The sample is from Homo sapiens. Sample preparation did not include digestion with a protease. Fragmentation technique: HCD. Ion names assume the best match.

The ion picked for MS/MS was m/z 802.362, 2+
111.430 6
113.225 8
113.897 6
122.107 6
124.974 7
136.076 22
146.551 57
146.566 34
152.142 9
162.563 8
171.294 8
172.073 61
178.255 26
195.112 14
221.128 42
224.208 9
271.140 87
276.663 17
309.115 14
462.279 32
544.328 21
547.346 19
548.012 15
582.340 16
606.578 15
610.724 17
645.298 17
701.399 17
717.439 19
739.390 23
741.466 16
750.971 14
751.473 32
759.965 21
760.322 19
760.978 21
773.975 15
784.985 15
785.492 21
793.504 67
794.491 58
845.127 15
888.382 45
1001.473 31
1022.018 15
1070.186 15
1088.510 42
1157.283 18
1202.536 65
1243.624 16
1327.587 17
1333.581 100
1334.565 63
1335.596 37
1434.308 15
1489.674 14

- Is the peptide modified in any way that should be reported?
  Negative.

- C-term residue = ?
  That is tyrosine (Y).

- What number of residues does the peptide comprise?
  14 residues.

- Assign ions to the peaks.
  645.298 [y(5)+]; 760.322 [y(6)+ +D]; 888.382 [y(7)+ +Q]; 1001.473 [y(8)+ +L]; 1088.510 [y(9)+ +S]; 1202.536 [y(10)+ +N]; 1333.581 [y(11)+ +M]; 1489.674 [y(13)+ +GV]; 172.073 [b(2)+ +NG]; 271.140 [b(3)+ +V]; 1335.596 [b(12)+]; 136.076 [Y immonium]

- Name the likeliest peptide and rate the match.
  NGVMNSLQDRYGSY - 99%

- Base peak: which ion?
  m/z 1333.581 corresponds to y(11)+, i.e. the last 11 residues (MNSLQDRYGSY), charge 1+.